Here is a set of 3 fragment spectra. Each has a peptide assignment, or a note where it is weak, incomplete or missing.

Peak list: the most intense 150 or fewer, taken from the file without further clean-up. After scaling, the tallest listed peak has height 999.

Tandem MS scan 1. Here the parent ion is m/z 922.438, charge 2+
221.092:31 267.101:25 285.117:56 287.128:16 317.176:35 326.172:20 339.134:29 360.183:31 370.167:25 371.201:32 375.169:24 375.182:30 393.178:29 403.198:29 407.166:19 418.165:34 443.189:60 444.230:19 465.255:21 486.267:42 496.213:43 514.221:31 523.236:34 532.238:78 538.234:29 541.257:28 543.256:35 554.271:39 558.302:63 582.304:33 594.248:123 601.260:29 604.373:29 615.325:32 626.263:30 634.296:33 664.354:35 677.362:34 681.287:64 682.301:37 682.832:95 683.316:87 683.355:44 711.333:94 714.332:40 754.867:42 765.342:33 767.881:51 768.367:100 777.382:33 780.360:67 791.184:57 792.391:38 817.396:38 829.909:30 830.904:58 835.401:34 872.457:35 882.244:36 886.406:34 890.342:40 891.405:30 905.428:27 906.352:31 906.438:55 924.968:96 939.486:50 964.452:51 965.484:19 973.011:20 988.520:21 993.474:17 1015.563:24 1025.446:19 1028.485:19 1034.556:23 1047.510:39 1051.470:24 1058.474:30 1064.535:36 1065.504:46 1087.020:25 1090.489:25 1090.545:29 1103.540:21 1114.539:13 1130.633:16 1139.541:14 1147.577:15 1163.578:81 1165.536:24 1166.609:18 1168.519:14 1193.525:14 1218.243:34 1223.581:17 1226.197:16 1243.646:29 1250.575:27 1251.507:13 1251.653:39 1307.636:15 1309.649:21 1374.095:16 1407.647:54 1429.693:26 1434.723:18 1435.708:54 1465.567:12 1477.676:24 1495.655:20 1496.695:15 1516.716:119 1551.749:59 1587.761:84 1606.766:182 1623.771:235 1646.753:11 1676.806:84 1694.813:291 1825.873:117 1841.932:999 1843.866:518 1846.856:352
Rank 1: KAPGFGGFGSSAVSGGSTAAM (0.99)
Peak labels: y2 221.09; y4 393.18; y7 594.25; y8 681.29; y9 780.36; y12 1025.45; b6 558.30; b7 615.33; b10 906.44; b11 993.47; b12 1064.54; b13 1163.58; b13++ 582.30; b15 1307.64; b16++ 682.83; b19 1623.77; b20 1694.81; y4-H2O 375.17; b18-H2O++ 767.88; b18-NH3++ 768.37; b19-NH3 1606.77; b20-H2O 1676.81; a11 965.48; p 1843.87

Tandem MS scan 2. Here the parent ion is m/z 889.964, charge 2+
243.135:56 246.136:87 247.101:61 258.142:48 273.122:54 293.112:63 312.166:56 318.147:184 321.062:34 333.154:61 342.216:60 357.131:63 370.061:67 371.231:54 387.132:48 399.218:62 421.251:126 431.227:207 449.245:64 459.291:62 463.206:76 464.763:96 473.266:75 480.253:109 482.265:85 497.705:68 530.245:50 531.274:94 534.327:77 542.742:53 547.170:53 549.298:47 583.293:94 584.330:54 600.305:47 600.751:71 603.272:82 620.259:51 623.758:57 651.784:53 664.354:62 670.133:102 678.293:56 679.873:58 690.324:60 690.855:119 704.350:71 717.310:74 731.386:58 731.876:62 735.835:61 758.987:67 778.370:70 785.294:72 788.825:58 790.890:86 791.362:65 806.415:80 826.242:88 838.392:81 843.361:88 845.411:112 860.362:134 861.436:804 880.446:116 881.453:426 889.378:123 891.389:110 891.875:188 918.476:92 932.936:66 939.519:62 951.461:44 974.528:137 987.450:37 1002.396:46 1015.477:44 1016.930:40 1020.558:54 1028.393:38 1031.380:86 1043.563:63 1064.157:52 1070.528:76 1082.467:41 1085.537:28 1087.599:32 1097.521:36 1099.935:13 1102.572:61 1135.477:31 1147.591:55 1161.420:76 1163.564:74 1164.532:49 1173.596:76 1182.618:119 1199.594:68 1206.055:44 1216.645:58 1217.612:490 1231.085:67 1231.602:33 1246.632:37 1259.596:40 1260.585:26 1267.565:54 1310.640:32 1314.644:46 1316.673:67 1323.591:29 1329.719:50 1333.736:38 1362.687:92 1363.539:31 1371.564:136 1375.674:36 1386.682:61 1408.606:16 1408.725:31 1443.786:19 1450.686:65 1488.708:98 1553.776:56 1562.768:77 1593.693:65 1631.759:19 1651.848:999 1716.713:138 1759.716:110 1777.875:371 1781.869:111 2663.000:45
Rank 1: YTAILN(deam)QIPSQSSSIR (0.50); or YTAILNQ(deam)IPSQSSSIR (0.05); or another sequence or form (0.45)
Positional isomers that this scan does not fully resolve.
Peak labels for the leading candidate: y5 549.30; y8 861.44; y8++ 431.23; y9 974.53; y11 1217.61; y13 1443.79; b4 449.25; b8 918.48; b10 1102.57; y11-H2O 1199.59; y11-H2O++ 600.31; b3-H2O 318.15; b10-NH3 1085.54; b13-H2O 1386.68; p-NH3++ 881.45

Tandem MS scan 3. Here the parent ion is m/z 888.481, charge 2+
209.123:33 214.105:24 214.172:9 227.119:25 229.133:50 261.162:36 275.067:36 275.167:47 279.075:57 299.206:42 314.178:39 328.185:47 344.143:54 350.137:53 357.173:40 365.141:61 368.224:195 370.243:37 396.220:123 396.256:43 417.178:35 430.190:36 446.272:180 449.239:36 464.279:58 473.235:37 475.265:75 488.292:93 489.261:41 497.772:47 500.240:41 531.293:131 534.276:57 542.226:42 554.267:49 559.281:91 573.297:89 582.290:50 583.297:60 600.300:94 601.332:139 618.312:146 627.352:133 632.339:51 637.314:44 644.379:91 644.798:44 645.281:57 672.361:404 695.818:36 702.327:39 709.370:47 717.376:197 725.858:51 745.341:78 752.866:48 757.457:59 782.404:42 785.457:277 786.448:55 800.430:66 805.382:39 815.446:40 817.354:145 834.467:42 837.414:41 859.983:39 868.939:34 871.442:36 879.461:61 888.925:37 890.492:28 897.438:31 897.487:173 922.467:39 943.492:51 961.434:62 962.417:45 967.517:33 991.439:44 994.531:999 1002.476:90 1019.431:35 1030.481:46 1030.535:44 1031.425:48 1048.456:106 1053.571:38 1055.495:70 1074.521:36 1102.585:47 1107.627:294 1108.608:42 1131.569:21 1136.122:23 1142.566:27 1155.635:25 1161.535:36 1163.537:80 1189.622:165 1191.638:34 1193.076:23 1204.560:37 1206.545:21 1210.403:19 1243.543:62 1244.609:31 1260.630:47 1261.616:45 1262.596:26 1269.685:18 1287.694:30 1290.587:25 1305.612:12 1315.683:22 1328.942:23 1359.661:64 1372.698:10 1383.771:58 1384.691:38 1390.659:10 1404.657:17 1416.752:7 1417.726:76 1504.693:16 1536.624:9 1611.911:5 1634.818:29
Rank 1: IFVGGLSANTVVEDVKQ (0.85); or another sequence or form (0.15)
Peak labels: y2 275.17; y4 489.26; y5 618.31; y6 717.38; y10 1102.59; y11 1189.62; y14 1416.75; b2 261.16; b13 1287.69; b16++ 815.45; y5-H2O 600.30; b10-NH3 943.49; b13-H2O 1269.69; b14-H2O 1384.69; p-H2O++ 879.46

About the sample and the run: Origin (species): Mus musculus. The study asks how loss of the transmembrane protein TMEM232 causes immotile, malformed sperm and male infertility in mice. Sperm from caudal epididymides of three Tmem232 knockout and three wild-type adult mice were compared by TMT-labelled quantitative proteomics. Sperm lysed in 8 M urea with protease inhibitors, sonicated, BCA-quantified, trypsin-digested, TMT-labelled; UPLC coupled to timsTOF Pro; MaxQuant search against UniProt mouse. Proteins were subjected to digestion with trypsin. Spectra were acquired on timsTOF Pro. Where isotope peaks gave a fragment's charge, it was converted to its singly charged m/z.